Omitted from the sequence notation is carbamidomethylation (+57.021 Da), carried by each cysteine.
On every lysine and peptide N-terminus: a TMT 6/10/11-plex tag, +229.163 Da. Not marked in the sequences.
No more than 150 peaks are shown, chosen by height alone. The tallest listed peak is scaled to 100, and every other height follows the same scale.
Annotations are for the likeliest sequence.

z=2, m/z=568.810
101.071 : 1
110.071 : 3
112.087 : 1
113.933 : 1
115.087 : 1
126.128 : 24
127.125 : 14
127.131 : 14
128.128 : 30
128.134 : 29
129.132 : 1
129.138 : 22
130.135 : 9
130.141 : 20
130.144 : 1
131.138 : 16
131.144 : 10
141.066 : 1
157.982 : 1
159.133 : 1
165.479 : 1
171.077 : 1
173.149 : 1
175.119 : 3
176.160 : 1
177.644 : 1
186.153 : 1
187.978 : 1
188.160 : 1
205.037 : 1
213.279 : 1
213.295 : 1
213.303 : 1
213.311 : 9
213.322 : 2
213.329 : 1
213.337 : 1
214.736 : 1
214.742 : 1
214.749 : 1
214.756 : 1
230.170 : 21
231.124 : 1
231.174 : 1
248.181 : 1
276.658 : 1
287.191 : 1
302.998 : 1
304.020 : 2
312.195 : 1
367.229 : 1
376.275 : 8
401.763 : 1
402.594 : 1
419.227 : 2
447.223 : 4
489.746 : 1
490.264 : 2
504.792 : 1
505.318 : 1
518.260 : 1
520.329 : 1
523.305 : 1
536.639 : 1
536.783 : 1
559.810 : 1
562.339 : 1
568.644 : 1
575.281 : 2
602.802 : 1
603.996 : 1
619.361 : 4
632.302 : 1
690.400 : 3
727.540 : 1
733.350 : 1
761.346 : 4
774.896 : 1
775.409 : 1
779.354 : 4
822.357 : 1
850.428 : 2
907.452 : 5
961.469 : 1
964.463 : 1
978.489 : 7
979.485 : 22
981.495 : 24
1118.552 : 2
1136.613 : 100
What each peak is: {"376.275": "y(1)", "505.318": "y(2)", "562.339": "y(3)", "619.361": "y(4)", "690.400": "y(5)", "850.428": "y(6)", "287.191": "b(1)", "447.223": "b(2)", "518.260": "b(3)", "575.281": "b(4)", "632.302": "b(5)", "761.346": "b(6)", "419.227": "a(2)", "490.264": "a(3)", "733.350": "a(6)", "559.810": "parent-H2O²⁺", "1136.613": "parent", "230.170": "cleaved tag", "126.128": "reporter ion", "127.125": "reporter ion", "127.131": "reporter ion", "128.128": "reporter ion", "128.134": "reporter ion", "129.132": "reporter ion", "129.138": "reporter ion", "130.135": "reporter ion", "130.141": "reporter ion", "130.144": "reporter ion", "131.138": "reporter ion", "131.144": "reporter ion", "231.174": "cleaved tag isotope"}
Peptide call: GCAGGEK
Probability: 0.90
Modified residues: only the fixed ones; Matched intensity: 75%; Backbone bonds with an ion: 6 of 6; Taxon: Homo sapiens; Precursor neutral mass: 1135.605 Da

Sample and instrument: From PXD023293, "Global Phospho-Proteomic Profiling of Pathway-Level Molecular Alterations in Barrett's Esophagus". The origin of the sample is Homo sapiens. Sample details: material: esophageal biopsy; multiplexed: Barrett's esophagus, paired adjacent normal and non-Barrett's control biopsies. Proteins were subjected to digestion with trypsin. Acquisition was done on Q Exactive HF-X. Peaks come from MaxQuant's processed lists, in which most multiply charged fragments are given as 1+.